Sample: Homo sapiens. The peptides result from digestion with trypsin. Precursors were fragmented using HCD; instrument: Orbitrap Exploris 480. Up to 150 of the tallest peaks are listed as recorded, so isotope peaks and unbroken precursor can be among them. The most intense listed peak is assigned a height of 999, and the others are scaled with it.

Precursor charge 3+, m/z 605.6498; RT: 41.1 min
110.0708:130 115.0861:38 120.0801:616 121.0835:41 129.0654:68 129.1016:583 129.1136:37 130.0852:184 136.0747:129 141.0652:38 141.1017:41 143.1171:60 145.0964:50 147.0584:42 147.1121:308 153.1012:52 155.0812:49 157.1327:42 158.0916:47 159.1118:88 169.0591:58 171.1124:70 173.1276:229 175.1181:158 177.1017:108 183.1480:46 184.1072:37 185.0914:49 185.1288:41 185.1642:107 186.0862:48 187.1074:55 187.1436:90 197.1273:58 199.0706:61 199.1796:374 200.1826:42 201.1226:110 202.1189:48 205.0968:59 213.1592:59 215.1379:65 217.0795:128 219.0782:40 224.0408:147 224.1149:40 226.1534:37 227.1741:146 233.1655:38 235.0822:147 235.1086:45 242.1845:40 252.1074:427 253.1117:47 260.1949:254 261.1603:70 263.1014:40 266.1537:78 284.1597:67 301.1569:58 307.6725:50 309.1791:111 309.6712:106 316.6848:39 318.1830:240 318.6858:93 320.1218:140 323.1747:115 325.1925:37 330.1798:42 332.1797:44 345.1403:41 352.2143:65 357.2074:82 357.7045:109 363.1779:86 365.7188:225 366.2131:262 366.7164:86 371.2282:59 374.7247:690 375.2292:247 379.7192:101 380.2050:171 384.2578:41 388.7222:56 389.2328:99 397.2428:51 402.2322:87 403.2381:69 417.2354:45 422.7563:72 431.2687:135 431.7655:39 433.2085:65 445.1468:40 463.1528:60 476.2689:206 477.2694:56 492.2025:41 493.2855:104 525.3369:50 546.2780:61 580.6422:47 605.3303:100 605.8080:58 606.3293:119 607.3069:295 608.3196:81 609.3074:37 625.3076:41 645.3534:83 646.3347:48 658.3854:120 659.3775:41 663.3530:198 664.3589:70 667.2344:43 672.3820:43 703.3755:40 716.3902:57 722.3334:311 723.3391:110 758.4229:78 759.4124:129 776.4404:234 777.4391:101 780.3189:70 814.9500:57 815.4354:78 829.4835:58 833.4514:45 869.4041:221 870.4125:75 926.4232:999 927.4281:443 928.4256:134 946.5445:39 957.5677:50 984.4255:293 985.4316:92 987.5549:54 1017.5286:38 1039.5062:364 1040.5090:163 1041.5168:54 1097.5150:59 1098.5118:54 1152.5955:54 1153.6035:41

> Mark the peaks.
147.1121 = y(1) +K | 260.1949 = y(2) +L | 389.2328 = y(3) +E | 476.2689 = y(4) +S | 607.3069 = y(5) +M | 722.3334 = y(6) +D | 869.4041 = y(7) +F | 926.4232 = y(8) +G | 1039.5062 = y(9) +L | 1152.5955 = y(10) +L | 252.1074 = b(2) +NH | 380.2050 = b(3) +K | 663.3530 = b(6) +PSV | 332.1797 = b(6)++ | 776.4404 = b(7) +L | 388.7222 = b(7)++ | 946.5445 = b(9) +LG | 129.1016 = y(1)-H2O | 130.0852 = y(1)-NH3 | 242.1845 = y(2)-H2O | 371.2282 = y(3)-H2O | 235.0822 = b(2)-NH3 | 363.1779 = b(3)-NH3 | 546.2780 = b(5)-H2O | 323.1747 = b(6)-H2O++ | 758.4229 = b(7)-H2O | 759.4124 = b(7)-NH3 | 379.7192 = b(7)-H2O++ | 224.1149 = a(2) | 143.1171 = int. LG-CO | 159.1118 = int. SV-CO | 171.1124 = int. LG | 177.1017 = int. GF-CO | 185.0914 = int. PS | 185.1642 = int. VL-CO | 187.1074 = int. SV | 199.0706 = int. SE-H2O | 199.1796 = int. LL-CO | 205.0968 = int. GF | 213.1592 = int. VL | 217.0795 = int. SE | 219.0782 = int. MS | 226.1534 = int. KP | 227.1741 = int. LL | 235.1086 = int. FD-CO | 263.1014 = int. FD | 284.1597 = int. PSV | 320.1218 = int. GFD | 397.2428 = int. PSVL | 433.2085 = int. LGFD | 110.0708 = Imm-H | 120.0801 = Imm-F | 121.0835 = Imm-F isotope | 200.1826 = int. LL-CO isotope | 253.1117 = b(2) isotope | 477.2694 = y(4) isotope | 664.3589 = b(6) isotope | 723.3391 = y(6) isotope | 777.4391 = b(7) isotope | 870.4125 = y(7) isotope | 927.4281 = y(8) isotope | 928.4256 = y(8) 2nd isotope | 1040.5090 = y(9) isotope | 1041.5168 = y(9) 2nd isotope | 1153.6035 = y(10) isotope

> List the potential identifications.
NHKPSVLLGFDMSELK
Confidence: 0.99
Alternative assignments: none close

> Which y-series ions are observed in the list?
y1, y2, y3, y4, y5, y6, y7, y8, y9 and y10.

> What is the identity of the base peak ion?
m/z: 926.4232 | Ion: y(8) | Description: the last 8 residues (GFDMSELK), charge 1+